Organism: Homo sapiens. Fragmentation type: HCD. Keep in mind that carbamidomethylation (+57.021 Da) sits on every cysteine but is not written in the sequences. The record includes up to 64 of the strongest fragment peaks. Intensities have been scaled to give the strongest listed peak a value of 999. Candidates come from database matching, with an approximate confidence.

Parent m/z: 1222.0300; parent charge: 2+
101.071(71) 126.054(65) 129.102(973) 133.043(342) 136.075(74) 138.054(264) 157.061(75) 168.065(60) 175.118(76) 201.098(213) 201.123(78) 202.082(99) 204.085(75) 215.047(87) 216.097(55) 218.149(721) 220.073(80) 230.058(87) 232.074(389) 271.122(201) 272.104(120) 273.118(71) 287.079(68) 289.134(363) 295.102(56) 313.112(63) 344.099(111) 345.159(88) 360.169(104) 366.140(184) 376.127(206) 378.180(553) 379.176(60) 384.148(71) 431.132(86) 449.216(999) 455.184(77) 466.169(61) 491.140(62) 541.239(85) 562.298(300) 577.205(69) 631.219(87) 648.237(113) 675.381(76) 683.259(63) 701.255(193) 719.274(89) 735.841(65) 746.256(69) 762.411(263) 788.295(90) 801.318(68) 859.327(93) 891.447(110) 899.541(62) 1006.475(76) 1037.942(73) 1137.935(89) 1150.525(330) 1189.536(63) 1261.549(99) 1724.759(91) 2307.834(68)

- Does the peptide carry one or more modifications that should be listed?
  Nope.

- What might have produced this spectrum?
  GGSCSQAASSNSAQGSDESLIACKA
Match probability: 99%
Not ruled out: nothing close

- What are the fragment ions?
  101.071 is imm(Q), 133.043 is imm(C(cam)), 201.123 is y2-NH3, 202.082 is b3, 216.097 is internal SQ, 218.149 is y2, 232.074 is internal AC, 273.118 is internal NSA, 289.134 is internal CK, 344.099 is b4-H2O, 345.159 is internal IAC, 360.169 is y3-H2O, 376.127 is internal CSQ, 378.180 is y3, 431.132 is b5-H2O, 449.216 is y4, 562.298 is y5, 577.205 is b6, 631.219 is b7-NH3, 648.237 is b7, 675.381 is y6, 701.255 is b8-H2O, 719.274 is b8, 762.411 is y7, 788.295 is b9-H2O, 891.447 is y8, 1006.475 is y9, 1150.525 is y11, 1261.549 is y12-NH3, 1724.759 is y17

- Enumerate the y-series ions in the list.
  y2, y3, y4, y5, y6, y7, y8, y9, y11 and y17.

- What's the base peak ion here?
  Assignment for m/z 449.216: y4, i.e. the last 4 residues (ACKA), charge 1+.

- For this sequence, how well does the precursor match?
  The calculated m/z comes out at 1222.0266, for an error of +2.7 ppm.